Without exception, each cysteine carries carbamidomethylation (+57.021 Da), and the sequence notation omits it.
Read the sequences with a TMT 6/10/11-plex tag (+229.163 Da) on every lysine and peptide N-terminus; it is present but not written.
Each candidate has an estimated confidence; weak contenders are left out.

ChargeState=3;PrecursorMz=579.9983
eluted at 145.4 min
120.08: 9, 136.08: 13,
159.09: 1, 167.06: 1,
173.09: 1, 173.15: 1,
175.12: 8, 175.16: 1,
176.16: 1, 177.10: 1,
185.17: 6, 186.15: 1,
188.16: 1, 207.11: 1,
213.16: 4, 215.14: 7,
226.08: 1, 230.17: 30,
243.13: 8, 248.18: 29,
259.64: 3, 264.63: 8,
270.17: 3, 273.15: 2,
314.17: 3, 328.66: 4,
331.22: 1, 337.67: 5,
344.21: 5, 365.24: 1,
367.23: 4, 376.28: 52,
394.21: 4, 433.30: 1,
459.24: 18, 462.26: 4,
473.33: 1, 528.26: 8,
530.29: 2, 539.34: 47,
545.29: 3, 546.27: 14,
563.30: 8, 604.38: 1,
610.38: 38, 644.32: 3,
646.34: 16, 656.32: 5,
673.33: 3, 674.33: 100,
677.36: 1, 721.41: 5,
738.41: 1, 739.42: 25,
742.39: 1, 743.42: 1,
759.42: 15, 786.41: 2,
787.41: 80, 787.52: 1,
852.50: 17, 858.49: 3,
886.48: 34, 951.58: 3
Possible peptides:
#1 NDSQLVIEAYK, 0.99
Modified residues: only the fixed ones; Elemental formula: C72[13C]8H130N16[15N]2O24; Precursor mass error: +0.9 ppm; Matched intensity: 82%; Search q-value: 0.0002; Protein: Formin-binding protein 1 (FNBP1, Q96RU3); Protein positions: 263-273; Precursor neutral mass: 1736.973 Da; Stretches of unproven order: none
Fragment annotation: {"136.08": "imm(Y)", "185.17": "internal LV-CO", "213.16": "internal LV", "215.14": "internal IE-CO", "230.17": "cleaved tag", "243.13": "internal IE", "270.17": "y2²⁺", "314.17": "internal IEA", "344.21": "b1", "376.28": "y1", "459.24": "b2", "528.26": "b3-H2O", "539.34": "y2", "546.27": "b3", "610.38": "y3", "646.34": "a4", "656.32": "b4-H2O", "674.33": "b4", "721.41": "y4-H2O", "739.42": "y4", "759.42": "a5", "787.41": "b5", "852.50": "y5", "858.49": "a6", "886.48": "b6", "951.58": "y6"}

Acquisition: The sample originates from Homo sapiens. Experimental condition: material: lung tissue; clinical group: never-smoker lung adenocarcinoma without EGFR or ALK alteration; extract: tryptic peptides, high-pH reversed-phase fraction, global proteome; fraction: 10. The protein sample was treated with trypsin for digestion. The instrument in this experiment was Q Exactive; ions were fragmented by HCD.